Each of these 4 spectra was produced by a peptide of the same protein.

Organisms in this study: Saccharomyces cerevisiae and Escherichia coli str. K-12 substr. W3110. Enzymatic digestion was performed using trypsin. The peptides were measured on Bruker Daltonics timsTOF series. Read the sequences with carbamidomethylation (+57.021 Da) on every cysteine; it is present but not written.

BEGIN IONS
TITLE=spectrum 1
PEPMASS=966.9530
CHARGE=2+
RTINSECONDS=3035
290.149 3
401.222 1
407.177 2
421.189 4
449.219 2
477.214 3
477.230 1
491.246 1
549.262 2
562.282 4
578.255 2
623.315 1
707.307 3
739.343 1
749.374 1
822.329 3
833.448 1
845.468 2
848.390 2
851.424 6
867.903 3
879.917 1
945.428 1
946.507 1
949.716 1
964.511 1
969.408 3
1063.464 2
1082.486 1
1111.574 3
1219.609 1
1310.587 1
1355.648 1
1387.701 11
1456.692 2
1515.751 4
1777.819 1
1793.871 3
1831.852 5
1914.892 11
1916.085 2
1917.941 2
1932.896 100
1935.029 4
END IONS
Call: TPFMTEDFLLDTEFAR
Estimated probability: 99%
Also possible: none
Peak assignments: 623.32 (y5), 851.42 (y7), 964.51 (y8), 1111.57 (y9), 1355.65 (y11), 1456.69 (y12), 867.90 (y14++), 1831.85 (y15), 477.21 (b4), 578.26 (b5), 707.31 (b6), 822.33 (b7), 969.41 (b8), 1082.49 (b9), 1310.59 (b11), 946.51 (y8-H2O), 449.22 (a4), 1932.90 (prec)

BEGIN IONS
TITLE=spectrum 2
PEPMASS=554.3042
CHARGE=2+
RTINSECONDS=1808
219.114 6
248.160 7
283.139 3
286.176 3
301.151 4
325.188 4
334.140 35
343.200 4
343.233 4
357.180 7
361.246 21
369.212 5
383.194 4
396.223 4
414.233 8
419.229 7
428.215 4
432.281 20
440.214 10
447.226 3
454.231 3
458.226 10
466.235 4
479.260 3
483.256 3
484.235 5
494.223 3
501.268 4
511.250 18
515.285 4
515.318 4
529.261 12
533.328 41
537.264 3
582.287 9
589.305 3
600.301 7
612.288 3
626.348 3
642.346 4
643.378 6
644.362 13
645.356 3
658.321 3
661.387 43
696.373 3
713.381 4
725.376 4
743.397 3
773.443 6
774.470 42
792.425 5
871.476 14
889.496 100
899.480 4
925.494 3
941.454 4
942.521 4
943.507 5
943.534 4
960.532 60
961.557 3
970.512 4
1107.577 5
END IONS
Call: FADLQTALTK
Estimated probability: 99%
Also possible: none
Peak assignments: 248.16 (y2), 361.25 (y3), 432.28 (y4), 533.33 (y5), 661.39 (y6), 774.47 (y7), 889.50 (y8), 960.53 (y9), 219.11 (b2), 334.14 (b3), 447.23 (b4), 343.23 (y3-H2O), 515.32 (y5-H2O), 643.38 (y6-H2O), 644.36 (y6-NH3), 871.48 (y8-H2O), 942.52 (y9-H2O), 943.51 (y9-NH3), 658.32 (b6-H2O), 419.23 (a4), 283.14 (int(QTA-H2O)), 286.18 (int(TAL)), 301.15 (int(QTA)), 325.19 (int(LQT-H2O)), 343.20 (int(LQT)), 357.18 (int(DLQ)), 414.23 (int(LQTA)), 428.22 (int(ADLQ)), 458.23 (int(DLQT))

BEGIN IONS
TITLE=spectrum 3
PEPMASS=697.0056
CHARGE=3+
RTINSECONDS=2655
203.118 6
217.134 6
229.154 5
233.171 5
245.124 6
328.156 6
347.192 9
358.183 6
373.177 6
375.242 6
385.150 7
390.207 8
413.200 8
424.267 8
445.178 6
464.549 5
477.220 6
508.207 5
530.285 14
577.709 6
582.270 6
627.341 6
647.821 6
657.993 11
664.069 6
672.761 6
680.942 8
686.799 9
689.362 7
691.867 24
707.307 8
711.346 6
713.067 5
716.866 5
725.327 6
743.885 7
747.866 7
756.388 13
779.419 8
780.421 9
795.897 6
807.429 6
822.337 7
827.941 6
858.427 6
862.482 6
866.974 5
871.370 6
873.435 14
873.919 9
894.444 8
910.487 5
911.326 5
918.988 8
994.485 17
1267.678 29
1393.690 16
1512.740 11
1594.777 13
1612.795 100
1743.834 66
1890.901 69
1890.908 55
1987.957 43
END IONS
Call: TPFMTEDFLLDTEFARR
Estimated probability: 99%
Also possible: none
Peak assignments: 779.42 (y6), 390.21 (y6++), 894.44 (y7), 1267.68 (y10), 691.87 (y11++), 756.39 (y12++), 1612.80 (y13), 1743.83 (y14), 1890.91 (y15), 1987.96 (y16), 994.49 (y16++), 477.22 (b4), 707.31 (b6), 822.34 (b7), 747.87 (y12-NH3++), 1594.78 (y13-H2O)

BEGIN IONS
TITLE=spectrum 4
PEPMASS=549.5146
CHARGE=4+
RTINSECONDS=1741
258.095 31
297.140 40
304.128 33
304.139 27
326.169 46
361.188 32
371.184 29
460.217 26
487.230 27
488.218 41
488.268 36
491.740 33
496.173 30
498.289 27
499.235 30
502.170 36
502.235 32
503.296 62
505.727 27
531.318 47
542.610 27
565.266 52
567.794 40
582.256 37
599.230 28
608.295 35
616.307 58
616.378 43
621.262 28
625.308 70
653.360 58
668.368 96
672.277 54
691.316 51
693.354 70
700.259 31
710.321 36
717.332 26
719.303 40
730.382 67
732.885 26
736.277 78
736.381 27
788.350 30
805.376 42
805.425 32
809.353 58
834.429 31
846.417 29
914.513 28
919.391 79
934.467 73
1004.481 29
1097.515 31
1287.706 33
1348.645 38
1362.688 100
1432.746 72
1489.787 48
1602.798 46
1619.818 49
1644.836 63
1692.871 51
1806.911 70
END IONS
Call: M(ox)VGTTDDPIDSLEHHAEIAK
Estimated probability: 99%
Also possible: none
Peak assignments: 668.37 (y6), 805.43 (y7), 934.47 (y8), 567.79 (y10++), 625.31 (y11++), 1362.69 (y12), 730.38 (y13++), 304.13 (b3), 736.28 (b7), 616.31 (y11-H2O++), 488.22 (b5-H2O), 672.28 (b7-CH4SO), 326.17 (int(DPI))

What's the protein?
Uronate isomerase (uxaC, Q8XAI7, Escherichia coli).

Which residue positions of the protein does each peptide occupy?
TPFMTEDFLLDTEFAR (2-17), TPFMTEDFLLDTEFARR (2-18), MVGTTDDPIDSLEHHAEIAK (153-172), FADLQTALTK (215-224).

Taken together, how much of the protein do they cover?
47 of 470 amino acid residues (10%).